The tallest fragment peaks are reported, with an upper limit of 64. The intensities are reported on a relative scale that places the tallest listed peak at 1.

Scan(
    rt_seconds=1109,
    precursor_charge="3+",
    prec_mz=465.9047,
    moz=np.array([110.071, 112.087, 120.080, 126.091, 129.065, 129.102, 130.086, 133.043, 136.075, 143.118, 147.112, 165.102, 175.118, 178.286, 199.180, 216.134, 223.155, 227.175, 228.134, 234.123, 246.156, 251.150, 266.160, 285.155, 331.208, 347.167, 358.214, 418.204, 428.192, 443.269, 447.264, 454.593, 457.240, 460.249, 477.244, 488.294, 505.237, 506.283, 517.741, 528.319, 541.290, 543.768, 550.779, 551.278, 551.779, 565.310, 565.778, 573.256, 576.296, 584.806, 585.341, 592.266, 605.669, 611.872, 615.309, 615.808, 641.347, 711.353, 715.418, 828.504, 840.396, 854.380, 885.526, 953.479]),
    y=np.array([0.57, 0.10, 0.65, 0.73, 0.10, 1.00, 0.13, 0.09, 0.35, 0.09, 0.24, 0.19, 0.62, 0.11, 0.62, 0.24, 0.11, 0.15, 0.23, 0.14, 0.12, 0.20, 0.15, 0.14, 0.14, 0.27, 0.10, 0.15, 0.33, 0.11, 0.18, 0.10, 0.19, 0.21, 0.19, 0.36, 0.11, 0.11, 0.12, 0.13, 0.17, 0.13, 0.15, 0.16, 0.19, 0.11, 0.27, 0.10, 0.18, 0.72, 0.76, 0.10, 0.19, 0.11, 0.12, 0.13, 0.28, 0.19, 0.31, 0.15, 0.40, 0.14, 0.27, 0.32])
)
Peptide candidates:
1. HKPGKFEDFYK - 90%
Mods: none | Intensity explained: 24% | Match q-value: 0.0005 | Organism: Homo sapiens | Precursor neutral mass: 1394.692 Da | Residues the ladder does not order: H1-K2, P3-D8
Explained peaks:
mz,ion
110.07,Imm-H
120.08,Imm-F
129.10,y1-H2O
130.09,y1-NH3
136.08,Imm-Y
147.11,y1
266.16,b2
457.24,y3
543.77,b9^2
565.78,y9^2

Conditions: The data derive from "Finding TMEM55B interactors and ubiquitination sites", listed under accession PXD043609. Source organism: Homo sapiens. Experimental condition: strain: U2OS; material: cells; genotype: overexpression of TMEM55B-GFP; extract: GFP immunoprecipitation, gel bands. The proteins underwent trypsin digestion. Note that the data were acquired on Orbitrap Fusion Lumos with HCD fragmentation.